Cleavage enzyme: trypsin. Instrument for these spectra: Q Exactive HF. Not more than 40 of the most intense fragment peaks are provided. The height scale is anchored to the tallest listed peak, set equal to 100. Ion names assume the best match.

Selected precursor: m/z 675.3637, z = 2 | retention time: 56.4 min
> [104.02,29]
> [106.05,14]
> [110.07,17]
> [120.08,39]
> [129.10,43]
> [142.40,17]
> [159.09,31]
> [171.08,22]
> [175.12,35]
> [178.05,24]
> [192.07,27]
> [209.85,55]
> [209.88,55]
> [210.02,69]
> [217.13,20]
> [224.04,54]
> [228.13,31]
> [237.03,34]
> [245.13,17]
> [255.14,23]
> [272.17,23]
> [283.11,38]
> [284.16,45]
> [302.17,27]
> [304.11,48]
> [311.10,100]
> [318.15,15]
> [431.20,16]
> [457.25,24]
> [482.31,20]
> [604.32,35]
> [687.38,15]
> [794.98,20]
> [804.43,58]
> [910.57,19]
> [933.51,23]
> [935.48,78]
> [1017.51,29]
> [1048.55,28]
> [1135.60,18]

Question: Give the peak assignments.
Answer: y1 = 175.12; y2 = 272.17; y4 = 457.25; y5 = 604.32; y7 = 804.43; y8 = 935.48; y9 = 1048.55; b3 = 302.17; y2-NH3 = 255.14; b2-H2O = 171.08; b3-H2O = 284.16; immonium F = 120.08

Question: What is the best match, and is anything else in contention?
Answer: STLLMSIFGQPR [high]

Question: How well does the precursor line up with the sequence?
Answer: Against the calculated m/z of 675.3659, the error is -3.3 ppm.

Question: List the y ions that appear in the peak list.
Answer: y1, y2, y4, y5, y7, y8 and y9.

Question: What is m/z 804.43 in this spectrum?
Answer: The signal at m/z 804.43 is annotated y7: the last 7 residues (SIFGQPR), charge 1+.

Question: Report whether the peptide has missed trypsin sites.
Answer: Missed sites: 0.